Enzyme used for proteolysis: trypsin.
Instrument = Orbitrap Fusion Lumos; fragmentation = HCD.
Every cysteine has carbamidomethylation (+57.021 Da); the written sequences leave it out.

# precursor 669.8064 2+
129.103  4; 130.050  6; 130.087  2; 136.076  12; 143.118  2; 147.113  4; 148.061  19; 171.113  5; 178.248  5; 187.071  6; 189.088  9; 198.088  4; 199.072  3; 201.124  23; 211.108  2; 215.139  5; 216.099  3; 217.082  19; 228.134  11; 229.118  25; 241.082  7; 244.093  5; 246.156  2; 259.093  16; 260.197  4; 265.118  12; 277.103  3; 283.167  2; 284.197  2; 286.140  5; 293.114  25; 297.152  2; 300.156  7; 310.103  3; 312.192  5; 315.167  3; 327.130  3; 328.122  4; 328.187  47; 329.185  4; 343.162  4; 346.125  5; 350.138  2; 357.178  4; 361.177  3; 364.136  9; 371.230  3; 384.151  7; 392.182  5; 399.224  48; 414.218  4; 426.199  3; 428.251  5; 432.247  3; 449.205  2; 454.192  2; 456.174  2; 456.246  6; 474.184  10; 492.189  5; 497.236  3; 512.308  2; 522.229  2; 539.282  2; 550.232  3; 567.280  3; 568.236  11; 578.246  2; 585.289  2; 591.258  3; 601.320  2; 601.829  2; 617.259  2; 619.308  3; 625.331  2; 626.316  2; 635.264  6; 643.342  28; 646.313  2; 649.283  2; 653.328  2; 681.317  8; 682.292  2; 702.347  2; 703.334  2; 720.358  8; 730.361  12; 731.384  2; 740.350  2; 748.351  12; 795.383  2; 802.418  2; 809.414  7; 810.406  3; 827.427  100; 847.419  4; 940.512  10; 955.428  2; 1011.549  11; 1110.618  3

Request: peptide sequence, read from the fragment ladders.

In neutral form, the 2+ precursor at m/z 669.8064 has a mass of 1337.598 Da.

We read the y series from the C-terminus, starting from water plus a proton (19.018):
y1 148.061: +129.043 = E
y2 277.103: +129.042 = E
y3 364.136: +87.033 = S
y4 492.189: +128.053 = Q
y5 591.258: +99.069 = V
How far from the last y ion to MH+? 747.35 = residues not identified by this step

Here is the b series, read from the N-terminus and starting from a proton (1.007):
b2 293.114: +292.107 = tentatively E + Y, order unknown
b3 392.182: +99.068 = V
b4 449.205: +57.023 = G
b5 578.246: +129.041 = E
b6 635.264: +57.018 = G
b7 748.351: +113.087 = L/I
b8 847.419: +99.068 = V

From these steps alone: [292.107]VGEGLVQSEE. I and L are not distinguished.

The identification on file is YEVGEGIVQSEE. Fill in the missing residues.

YE weighs 292.106, for the gap of 292.107.
Peptide mass: 1337.599 Da (calculated).

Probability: 99%
Peak labels: y1 148.061 | y2 277.103 | y3 364.136 | y4 492.189 | y5 591.258 | b2 293.114 | b3 392.182 | b4 449.205 | b5 578.246 | b6 635.264 | b7 748.351 | b8 847.419 | y1-H2O 130.050 | y2-H2O 259.093 | y3-H2O 346.125 | y4-H2O 474.184 | b6-H2O 617.259 | a2 265.118 | a7 720.358 | internal GEG 244.093 | internal EVG 286.140 | internal EGI 300.156 | internal VQS 315.167 | internal VGEG 343.162 | internal GEGI 357.178 | internal IVQS 428.251 | immonium Y 136.076
Probable second peptide in the scan: DIVAIPSPNGDIK/2 at m/z 669.87, with y1 147.113 | b2 229.118 | y2 260.197 | b3 328.187 | b4 399.224 | y4 432.247 | b5 512.308 | y6 643.342 | y8 827.427 | y9 940.512 | y10 1011.549 | y11 1110.618